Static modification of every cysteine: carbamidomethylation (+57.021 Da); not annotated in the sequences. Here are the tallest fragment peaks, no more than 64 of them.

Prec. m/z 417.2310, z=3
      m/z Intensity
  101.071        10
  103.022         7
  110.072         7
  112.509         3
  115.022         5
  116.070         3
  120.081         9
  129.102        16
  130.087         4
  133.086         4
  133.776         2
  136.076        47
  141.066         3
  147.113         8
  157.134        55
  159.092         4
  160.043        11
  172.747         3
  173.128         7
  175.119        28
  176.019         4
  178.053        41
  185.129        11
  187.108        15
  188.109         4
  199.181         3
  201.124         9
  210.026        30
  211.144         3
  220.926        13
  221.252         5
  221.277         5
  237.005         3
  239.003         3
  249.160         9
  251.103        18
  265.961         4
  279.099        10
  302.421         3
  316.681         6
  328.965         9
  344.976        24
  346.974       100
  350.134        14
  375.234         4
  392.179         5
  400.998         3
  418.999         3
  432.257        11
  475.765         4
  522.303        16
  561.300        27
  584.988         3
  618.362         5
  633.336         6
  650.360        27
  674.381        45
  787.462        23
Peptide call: LADYLIEKER 0.99
Chemical formula: C56H92N14O18 | Calculated monoisotopic mass: 1248.6714 Da | Precursor mass error: -0.2 ppm | Explained intensity: 36% | Backbone bonds with an ion: 7 of 9 | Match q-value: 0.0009 | Residues the ladder does not order: L1-A2, K8-E9
Annotation: imm(Y) at 136.076; a2 at 157.134; y1 at 175.119; b2 at 185.129; int(ADY) at 350.134; int(DYL) at 392.179; y3 at 432.257; y7(2+) at 475.765; y4 at 561.300; y5 at 674.381; y6 at 787.462

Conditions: For digestion, trypsin was used. Instrument: Orbitrap Fusion. The software merged each recognised isotope cluster into one peak at charge 1.